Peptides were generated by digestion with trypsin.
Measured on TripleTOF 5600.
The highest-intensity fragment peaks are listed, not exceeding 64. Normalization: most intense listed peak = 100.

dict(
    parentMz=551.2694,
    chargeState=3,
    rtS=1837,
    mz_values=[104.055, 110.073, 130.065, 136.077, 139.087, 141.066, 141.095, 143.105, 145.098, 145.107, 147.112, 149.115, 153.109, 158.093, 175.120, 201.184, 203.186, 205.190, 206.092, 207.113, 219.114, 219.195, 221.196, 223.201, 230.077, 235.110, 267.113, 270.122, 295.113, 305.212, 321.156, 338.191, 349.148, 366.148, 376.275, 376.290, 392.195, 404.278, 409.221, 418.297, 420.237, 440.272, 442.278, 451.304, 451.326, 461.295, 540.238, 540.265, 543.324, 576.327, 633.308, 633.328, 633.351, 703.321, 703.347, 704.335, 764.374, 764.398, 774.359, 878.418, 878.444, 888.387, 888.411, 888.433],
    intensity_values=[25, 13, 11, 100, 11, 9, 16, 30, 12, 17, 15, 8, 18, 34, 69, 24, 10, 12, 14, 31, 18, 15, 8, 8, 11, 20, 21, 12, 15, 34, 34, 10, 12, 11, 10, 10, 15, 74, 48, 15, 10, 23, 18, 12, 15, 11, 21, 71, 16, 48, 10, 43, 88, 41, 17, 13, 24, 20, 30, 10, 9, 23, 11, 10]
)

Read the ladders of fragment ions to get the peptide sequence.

The neutral mass is 1650.786 Da for the 3+ precursor at m/z 551.2694.

The y ions, taken from the C-terminus, build up from water plus a proton (19.018):
y1 175.120: +156.102 = R
y3 409.221: +234.101 = a gap that fits A + Y, or F + S, or H + P (order open)
y4 540.265: +131.044 = M
y5 703.321: +163.056 = Y
y6 774.359: +71.038 = A
y7 888.411: +114.052 = N
Difference between MH+ and the last y ion: 763.38 = residues not identified by this step

b ions read from the N-terminal end; the starting point is a proton (1.007):
b1 404.278: +403.271 = V with the terminal +304.21
b2 461.295: +57.017 = G
b3 576.327: +115.032 = D
b4 633.351: +57.024 = G
b5 764.398: +131.047 = M
b6 878.444: +114.046 = N

These steps get as far as (itraq8)-VGDGMNAYM[234.101 Da]R, leaving the gaps open.

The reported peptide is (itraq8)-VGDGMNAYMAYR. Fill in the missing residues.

234.101: AY, 234.100 by calculation
The whole peptide comes to 1650.780 Da, against 1650.786 measured.

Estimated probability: 0.90
Fragment annotation: y1 (175.12); y3 (409.22); y4 (540.27); y5 (703.32); y6 (774.36); y7 (888.41); b1 (404.28); b2 (461.30); b3 (576.33); b4 (633.35); b5 (764.40); b6 (878.44); y1-NH3 (158.09); y2-NH3 (321.16); y3-NH3 (392.20); a1 (376.29); int(AY-CO) (207.11); int(GDG) (230.08); int(AY) (235.11); int(YM) (295.11); int(NAY) (349.15); int(AYM) (366.15); immonium M (104.06); immonium Y (136.08); cleaved tag (305.21)